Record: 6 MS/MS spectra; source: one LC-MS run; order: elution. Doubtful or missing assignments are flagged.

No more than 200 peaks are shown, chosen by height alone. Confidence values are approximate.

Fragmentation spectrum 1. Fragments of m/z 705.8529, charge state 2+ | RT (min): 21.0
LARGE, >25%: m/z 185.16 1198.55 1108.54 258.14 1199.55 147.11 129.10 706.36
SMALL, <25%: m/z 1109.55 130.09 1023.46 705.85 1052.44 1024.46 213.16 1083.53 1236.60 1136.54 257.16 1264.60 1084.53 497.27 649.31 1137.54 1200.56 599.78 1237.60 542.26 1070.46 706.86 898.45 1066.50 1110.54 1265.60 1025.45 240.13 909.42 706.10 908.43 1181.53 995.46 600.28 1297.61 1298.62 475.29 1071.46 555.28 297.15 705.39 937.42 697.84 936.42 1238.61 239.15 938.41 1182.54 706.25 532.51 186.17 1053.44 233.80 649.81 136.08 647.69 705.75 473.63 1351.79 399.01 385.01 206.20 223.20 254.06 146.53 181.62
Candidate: no confident match

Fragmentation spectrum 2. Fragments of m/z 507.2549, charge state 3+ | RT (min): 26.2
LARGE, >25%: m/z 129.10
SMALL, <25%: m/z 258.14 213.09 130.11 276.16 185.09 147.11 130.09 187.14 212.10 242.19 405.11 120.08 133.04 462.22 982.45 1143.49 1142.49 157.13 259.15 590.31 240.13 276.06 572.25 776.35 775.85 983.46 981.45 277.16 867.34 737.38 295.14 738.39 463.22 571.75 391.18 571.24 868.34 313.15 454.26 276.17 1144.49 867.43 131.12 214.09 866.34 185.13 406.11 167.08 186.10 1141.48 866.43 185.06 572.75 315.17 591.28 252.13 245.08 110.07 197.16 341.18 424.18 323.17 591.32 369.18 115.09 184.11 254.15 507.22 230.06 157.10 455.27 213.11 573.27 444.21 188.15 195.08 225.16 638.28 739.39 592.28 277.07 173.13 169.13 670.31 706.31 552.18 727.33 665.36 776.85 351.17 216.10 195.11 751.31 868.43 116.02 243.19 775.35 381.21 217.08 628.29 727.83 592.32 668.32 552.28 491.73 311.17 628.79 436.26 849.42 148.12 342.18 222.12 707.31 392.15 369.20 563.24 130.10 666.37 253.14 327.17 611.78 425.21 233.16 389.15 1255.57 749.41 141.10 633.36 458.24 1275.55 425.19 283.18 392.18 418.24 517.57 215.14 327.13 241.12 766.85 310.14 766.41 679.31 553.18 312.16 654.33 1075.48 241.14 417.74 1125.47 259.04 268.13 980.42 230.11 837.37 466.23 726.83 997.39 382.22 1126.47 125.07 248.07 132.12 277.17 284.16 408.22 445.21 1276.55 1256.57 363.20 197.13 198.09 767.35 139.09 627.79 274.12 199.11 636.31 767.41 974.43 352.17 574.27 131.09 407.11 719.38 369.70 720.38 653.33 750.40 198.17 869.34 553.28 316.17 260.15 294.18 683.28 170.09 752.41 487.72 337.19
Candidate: ALLFTH[Carbamidomethyl]DQFQDK
Conf.: less likely
Other contenders: ALLFTHD[Carbamidomethyl]QFQDK - less likely; ALLFTHDQFQD[Carbamidomethyl]K - less likely
Same sequence; the site is what is uncertain.
Assigned peaks under the best match:
110.07 → imm. H
120.08 → imm. F
129.10 → y1-H2O
130.09 → y1-NH3
130.11 → y1-H2O isotope
131.09 → y1-NH3 isotope
147.11 → y1
148.12 → y1 isotope
157.13 → a2
185.13 → b2
487.72 → y7++
611.78 → y9++
668.32 → y10++
974.43 → y7
1075.48 → y8

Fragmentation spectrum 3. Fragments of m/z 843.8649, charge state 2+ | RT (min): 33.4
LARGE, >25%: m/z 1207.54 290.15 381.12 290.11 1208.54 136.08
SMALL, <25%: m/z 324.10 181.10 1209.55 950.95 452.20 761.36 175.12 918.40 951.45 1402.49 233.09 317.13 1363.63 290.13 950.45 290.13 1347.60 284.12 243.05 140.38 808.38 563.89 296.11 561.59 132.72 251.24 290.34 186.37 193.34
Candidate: YC[Carbamidomethyl]GVPGEYWLGN[Deamidated]DR
Conf.: highly likely
Modifications: carbamidomethylation on C2 and deamidation on N12
Formula: C75H103N19O24S
Share of listed intensity explained: 63%
Backbone bonds with an ion: 6 of 13
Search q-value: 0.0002
Stretches of unproven order: Y1-C2, P5-Y8, W9-N12
Assigned peaks:
136.08 → imm. Y
175.12 → y1
284.12 → internal PGE
290.15 → y2
296.11 → a2
317.13 → internal C[Carbamidomethyl]GV
324.10 → b2
381.12 → b3
761.36 → y6
1207.54 → y10
1208.54 → y10 isotope
1209.55 → y10 2nd isotope
1363.63 → y12

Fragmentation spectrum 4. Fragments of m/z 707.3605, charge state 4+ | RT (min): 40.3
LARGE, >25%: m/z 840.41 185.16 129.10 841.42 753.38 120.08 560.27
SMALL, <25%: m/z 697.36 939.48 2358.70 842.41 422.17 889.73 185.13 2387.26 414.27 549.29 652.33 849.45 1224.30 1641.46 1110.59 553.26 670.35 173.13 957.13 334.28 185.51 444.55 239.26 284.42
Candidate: ESGPSLVKPSQTLSLTC[Carbamidomethyl]TVSGFSLSDK at M+1
Conf.: about even
Assigned peaks:
120.08 → imm. F
129.10 → y1-H2O
549.29 → y5
553.26 → b6-H2O
652.33 → b7-H2O
670.35 → b7
697.36 → b14-H2O++
753.38 → y7
840.41 → y8
841.42 → y8 isotope
842.41 → y8 2nd isotope
939.48 → y9
1110.59 → b11

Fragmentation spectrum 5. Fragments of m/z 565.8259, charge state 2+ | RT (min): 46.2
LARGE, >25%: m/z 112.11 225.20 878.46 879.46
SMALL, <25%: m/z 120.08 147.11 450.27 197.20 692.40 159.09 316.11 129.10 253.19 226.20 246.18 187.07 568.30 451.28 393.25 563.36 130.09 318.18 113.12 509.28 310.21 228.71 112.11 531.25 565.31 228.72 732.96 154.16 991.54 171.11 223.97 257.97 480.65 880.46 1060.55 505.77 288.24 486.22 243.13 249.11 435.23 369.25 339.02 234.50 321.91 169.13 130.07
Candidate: [Delta:H(2)C(2)]-ILGEELGFVK
Conf.: highly likely
Modifications: an acetaldehyde adduct on the N-terminus
Share of listed intensity explained: 78%
Backbone bonds with an ion: 9 of 9
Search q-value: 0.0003
Stretches of unproven order: none
Assigned peaks:
112.11 → a1
113.12 → a1 isotope
120.08 → imm. F
129.10 → y1-H2O
130.09 → y1-NH3
147.11 → y1
171.11 → internal LG
187.07 → internal GE
225.20 → a2
226.20 → a2 isotope
243.13 → internal EL
246.18 → y2
253.19 → b2
310.21 → b3
316.11 → internal GEE
318.18 → internal LGF
393.25 → y3
450.27 → y4
451.28 → y4 isotope
563.36 → y5
568.30 → b5
692.40 → y6
878.46 → y8
879.46 → y8 isotope
880.46 → y8 2nd isotope
991.54 → y9

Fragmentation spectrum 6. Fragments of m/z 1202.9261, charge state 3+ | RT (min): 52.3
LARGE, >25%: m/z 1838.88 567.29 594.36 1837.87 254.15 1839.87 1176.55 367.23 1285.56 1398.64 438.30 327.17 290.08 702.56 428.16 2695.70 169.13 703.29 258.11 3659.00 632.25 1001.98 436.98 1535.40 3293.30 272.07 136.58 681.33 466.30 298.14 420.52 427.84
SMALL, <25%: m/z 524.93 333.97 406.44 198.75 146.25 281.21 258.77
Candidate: EC[Carbamidomethyl]VGFGAVQEVPVGLVQPASAILYDYYNPEH[Carbamidomethyl]K
Conf.: less likely
Other contenders: EC[Carbamidomethyl]VGFGAVQEVPVGLVQPASAILYDYYNPE[Carbamidomethyl]HK - less likely
Same sequence; the site is what is uncertain.
Assigned peaks under the best match:
254.15 → internal PVG
272.07 → b2-H2O
290.08 → b2
327.17 → internal PASA
367.23 → internal PVGL
428.16 → b4-H2O
466.30 → internal PVGLV
567.29 → y4
594.36 → internal PVGLVQ
632.25 → b6-H2O
681.33 → y5
703.29 → b7-H2O
1176.55 → b11
1285.56 → y9
1398.64 → y10
1837.87 → y15
1838.88 → y15 isotope
1839.87 → y15 2nd isotope

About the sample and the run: Protease: trypsin. Mass spectrometer used: Q Exactive.